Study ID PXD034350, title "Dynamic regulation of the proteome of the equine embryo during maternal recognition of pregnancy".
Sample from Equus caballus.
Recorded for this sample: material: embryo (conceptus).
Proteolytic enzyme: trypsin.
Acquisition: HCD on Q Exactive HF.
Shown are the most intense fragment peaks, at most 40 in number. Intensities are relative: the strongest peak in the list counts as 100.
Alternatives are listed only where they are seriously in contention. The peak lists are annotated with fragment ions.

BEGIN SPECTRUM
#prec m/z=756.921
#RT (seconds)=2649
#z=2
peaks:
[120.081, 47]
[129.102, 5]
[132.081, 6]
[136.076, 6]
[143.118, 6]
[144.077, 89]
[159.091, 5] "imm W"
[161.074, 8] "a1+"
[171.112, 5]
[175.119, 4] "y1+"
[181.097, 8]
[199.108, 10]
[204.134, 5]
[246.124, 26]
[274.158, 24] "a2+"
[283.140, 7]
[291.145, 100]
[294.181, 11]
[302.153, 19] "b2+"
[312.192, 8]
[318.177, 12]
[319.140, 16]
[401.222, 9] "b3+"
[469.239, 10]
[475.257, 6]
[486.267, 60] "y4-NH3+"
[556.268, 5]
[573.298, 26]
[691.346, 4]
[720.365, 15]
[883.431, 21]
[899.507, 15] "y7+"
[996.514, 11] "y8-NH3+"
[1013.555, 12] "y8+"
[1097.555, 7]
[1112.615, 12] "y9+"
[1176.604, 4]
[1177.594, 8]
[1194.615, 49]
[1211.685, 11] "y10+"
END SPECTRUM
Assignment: (cam)-MLVVNPWLTQVR 0.30 or M(cam)LVVNPWLTQVR 0.05
These differ only in where the modification sits.
Observed mass: 1511.827 Da